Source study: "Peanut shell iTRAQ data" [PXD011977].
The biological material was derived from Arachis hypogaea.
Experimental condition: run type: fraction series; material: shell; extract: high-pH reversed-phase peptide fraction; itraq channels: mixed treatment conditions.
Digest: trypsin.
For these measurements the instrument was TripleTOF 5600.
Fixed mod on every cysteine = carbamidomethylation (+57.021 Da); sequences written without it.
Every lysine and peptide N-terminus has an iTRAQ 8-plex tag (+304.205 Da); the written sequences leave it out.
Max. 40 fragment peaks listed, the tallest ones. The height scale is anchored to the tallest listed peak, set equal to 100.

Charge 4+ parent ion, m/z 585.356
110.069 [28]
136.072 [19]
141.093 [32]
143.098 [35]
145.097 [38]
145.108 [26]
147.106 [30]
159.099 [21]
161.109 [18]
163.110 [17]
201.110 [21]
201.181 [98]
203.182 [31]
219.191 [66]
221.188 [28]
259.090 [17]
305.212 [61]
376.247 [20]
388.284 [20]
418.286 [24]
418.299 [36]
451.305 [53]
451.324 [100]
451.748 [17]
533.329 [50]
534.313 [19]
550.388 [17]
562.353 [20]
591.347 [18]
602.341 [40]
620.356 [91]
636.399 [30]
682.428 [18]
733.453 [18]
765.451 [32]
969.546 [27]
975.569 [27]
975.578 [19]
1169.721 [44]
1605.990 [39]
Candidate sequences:
  IN[Deamidated]SIPTKPIEGQK 99%
Mods: deamidation on N2 | Calculated monoisotopic mass: 2337.4036 Da | Share of listed intensity explained: 44% | Precursor neutral mass: 2337.395 Da
Labelled peaks: {"451.32": "y1", "620.36": "b3", "305.21": "whole tag", "533.33": "b2", "1169.72": "p 2+", "602.34": "b3-H2O", "1605.99": "y9", "418.30": "b1", "765.45": "y4", "636.40": "y3", "562.35": "y2-NH3", "975.58": "y6", "733.45": "b4", "682.43": "b7 2+"}